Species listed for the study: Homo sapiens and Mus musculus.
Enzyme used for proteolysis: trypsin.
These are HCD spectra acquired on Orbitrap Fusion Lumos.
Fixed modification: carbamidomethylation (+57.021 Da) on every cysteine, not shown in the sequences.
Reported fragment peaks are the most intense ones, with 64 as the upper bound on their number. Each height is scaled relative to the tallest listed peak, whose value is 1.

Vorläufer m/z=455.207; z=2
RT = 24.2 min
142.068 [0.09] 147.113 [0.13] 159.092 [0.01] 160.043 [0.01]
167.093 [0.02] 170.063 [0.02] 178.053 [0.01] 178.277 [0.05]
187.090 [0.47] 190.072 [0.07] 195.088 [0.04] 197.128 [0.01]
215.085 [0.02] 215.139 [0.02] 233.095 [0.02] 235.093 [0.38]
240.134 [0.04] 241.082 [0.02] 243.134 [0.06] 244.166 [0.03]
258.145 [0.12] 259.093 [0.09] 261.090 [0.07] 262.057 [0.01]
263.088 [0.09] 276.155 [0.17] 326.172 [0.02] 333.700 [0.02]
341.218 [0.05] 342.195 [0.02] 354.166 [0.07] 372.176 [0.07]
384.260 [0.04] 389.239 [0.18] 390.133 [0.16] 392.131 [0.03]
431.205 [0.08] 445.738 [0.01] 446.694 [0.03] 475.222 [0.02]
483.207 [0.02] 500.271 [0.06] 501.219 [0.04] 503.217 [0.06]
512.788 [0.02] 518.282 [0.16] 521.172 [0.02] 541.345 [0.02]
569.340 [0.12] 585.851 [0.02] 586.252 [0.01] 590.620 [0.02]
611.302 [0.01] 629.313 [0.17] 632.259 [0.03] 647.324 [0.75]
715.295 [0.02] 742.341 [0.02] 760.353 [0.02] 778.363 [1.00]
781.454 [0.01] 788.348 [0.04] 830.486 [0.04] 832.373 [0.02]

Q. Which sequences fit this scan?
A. MMEELEK, 99%

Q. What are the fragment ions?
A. [(147.113, "y1"), (215.139, "EL-CO internal"), (233.095, "ME-CO internal"), (235.093, "a2"), (241.082, "EE-H2O internal"), (243.134, "EL internal"), (258.145, "y2-H2O"), (259.093, "EE internal"), (261.090, "ME internal"), (263.088, "b2"), (276.155, "y2"), (354.166, "EEL-H2O internal"), (372.176, "EEL internal"), (389.239, "y3"), (390.133, "MEE internal"), (392.131, "b3"), (446.694, "precursor-NH3++"), (500.271, "y4-H2O"), (501.219, "EELE internal"), (503.217, "MEEL internal"), (518.282, "y4"), (521.172, "b4"), (629.313, "y5-H2O"), (647.324, "y5"), (760.353, "y6-H2O"), (778.363, "y6")]

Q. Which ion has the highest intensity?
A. That peak, m/z 778.363, is y6: the last 6 residues (MEELEK), charge 1+.

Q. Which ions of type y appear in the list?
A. y1, y2, y3, y4, y5 and y6.